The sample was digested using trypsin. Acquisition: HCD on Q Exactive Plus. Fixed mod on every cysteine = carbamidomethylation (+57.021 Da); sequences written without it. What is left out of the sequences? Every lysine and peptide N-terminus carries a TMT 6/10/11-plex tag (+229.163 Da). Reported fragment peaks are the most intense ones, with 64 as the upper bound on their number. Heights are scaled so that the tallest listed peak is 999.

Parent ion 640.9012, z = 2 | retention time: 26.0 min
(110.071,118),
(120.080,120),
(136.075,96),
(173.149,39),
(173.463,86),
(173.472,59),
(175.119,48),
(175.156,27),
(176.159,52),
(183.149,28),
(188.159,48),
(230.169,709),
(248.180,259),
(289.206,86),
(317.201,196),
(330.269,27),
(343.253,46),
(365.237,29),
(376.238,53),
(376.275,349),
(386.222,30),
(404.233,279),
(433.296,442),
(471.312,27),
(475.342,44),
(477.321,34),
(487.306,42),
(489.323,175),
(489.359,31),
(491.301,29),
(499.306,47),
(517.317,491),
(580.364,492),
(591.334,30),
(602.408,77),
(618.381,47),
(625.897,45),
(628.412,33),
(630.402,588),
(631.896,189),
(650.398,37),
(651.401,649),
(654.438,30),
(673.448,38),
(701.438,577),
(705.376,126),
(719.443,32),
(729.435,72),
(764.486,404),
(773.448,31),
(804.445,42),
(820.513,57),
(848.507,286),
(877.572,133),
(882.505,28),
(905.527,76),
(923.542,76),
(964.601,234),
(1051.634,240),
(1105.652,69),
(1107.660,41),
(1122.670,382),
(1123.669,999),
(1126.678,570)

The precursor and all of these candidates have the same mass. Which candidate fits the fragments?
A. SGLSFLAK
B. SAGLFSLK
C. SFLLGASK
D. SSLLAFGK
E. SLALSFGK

D: SSLLAFGK. b and y ions matched to peaks: 5 for A, 5 for B, 4 for C, 14 for D and 8 for E.

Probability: 99%
Annotated peaks:
376.275 y_1
433.296 y_2
580.364 y_3
651.401 y_4
764.486 y_5
877.572 y_6
964.601 y_7
317.201 b_1
404.233 b_2
517.317 b_3
630.402 b_4
701.438 b_5
848.507 b_6
905.527 b_7
386.222 b_2-H2O
499.306 b_3-H2O
289.206 a_1
376.238 a_2
489.323 a_3
602.408 a_4
673.448 a_5
820.513 a_6
631.896 prec-H2O^2
120.080 immonium F
230.169 intact tag